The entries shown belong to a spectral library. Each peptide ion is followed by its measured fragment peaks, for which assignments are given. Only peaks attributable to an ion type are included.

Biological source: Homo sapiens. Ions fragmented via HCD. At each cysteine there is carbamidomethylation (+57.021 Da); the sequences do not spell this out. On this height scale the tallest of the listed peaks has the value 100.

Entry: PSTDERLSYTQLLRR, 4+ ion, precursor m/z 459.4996
101.071 7 Imm-Q
112.087 11 Imm-R-17
136.076 50 Imm-Y
157.097 21 a2
161.092 8 int. ST-28
171.076 9 int. ST-18
175.119 55 y1
185.091 11 b2
189.087 7 int. ST
217.082 7 int. TD
314.194 6 y2-17
393.750 5 y6(2+)
401.167 9 b4
427.277 16 y3-17
435.930 22 y10(3+)
444.304 6 y3
475.282 8 y7(2+)
478.943 100 y11(3+)
486.270 6 int. ERLS
517.284 7 y12(3+)
518.797 20 y8(2+)
540.361 17 y4-17
550.968 12 y13(3+)
551.302 16 y13(3+) isotope
575.340 22 y9(2+)
579.979 83 y14(3+)
644.875 7 y10-17(2+)
668.423 10 y5-17
709.399 13 y11-17(2+)
766.910 13 y12-17(2+)
767.413 13 y12-17(2+) isotope
769.469 8 y6-17
Chance of being right: 99%

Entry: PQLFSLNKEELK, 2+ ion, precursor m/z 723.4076
120.082 11 Imm-F
129.103 20 y1-18
130.087 13 y1-17
147.113 23 y1
198.125 15 a2
226.120 100 b2
260.198 18 y2
339.204 37 b3
371.232 5 y3-18
458.281 5 a4
486.278 7 b4
518.285 7 y4
610.852 6 y10(2+)
646.387 5 y5
665.876 6 y11-18(2+)
666.370 11 y11-17(2+)
674.883 7 y11(2+)
714.398 5 p-18(2+)
760.423 10 y6
960.540 28 y8
1107.610 38 y9
1186.618 11 b10
1220.696 43 y10
Chance of being right: 99%

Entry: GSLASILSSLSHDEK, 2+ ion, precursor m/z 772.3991
110.072 3 Imm-H
129.102 5 y1-18
147.113 6 y1
201.122 6 int. SL
240.134 35 b3-18
258.145 36 b3
276.155 11 y2
329.181 9 b4
391.183 5 y3
398.201 11 b5-18
416.214 6 b5
511.287 25 b6-18
528.243 9 y4
529.297 8 b6
615.269 27 y5
763.392 5 p-18(2+)
902.421 73 y8
1015.505 100 y9
1128.588 29 y10
Chance of being right: 99%